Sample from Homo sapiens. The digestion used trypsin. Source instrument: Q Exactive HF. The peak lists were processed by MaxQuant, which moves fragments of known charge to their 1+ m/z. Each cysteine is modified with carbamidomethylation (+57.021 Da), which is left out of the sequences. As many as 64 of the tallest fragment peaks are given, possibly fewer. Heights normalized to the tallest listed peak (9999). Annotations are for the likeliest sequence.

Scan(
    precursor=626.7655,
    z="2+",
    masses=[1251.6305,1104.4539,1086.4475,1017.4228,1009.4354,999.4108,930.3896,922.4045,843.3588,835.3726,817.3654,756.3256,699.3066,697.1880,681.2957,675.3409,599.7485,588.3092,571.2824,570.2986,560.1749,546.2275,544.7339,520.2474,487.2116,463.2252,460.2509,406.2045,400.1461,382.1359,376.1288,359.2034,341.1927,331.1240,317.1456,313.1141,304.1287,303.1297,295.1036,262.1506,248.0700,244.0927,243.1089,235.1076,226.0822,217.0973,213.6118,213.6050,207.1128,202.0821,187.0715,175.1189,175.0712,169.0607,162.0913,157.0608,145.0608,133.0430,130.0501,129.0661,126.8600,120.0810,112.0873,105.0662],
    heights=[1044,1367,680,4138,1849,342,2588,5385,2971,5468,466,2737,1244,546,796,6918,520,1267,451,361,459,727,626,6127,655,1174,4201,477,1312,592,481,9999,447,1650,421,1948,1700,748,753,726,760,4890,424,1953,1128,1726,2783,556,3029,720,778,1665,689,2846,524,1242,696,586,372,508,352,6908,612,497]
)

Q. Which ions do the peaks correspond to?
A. 175.1189 [y1 +R], 262.1506 [y2 +S], 359.2034 [y3 +P], 460.2509 [y4 +T], 588.3092 [y5 +Q], 675.3409 [y6 +S], 835.3726 [y7 +C], 922.4045 [y8 +S], 1009.4354 [y9 +S], 130.0501 [b1 +[Acetyl]-S], 187.0715 [b2 +G], 244.0927 [b3 +G], 331.1240 [b4 +S], 341.1927 [y3-H2O], 570.2986 [y5-H2O], 571.2824 [y5-NH3], 817.3654 [y7-H2O], 169.0607 [b2-H2O], 226.0822 [b3-H2O], 313.1141 [b4-H2O], 400.1461 [b5-H2O], 560.1749 [b6-H2O], 303.1297 [a4], 145.0608 [int. GS], 157.0608 [int. SS-H2O], 175.0712 [int. SS], 202.0821 [int. GGS], 248.0700 [int. SC], 317.1456 [int. SQT], 376.1288 [int. CSQ], 112.0873 [immonium R-NH3], 133.0430 [immonium C(cam)]

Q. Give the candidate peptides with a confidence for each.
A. [Acetyl]-SGGSSCSQTPSR
Probability correct: 0.99

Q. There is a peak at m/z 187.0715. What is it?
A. The peak at m/z 187.0715 is assigned to b2, which represents the first 2 residues (SG), charge 1+.

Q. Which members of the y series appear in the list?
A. y1, y2, y3, y4, y5, y6, y7, y8 and y9.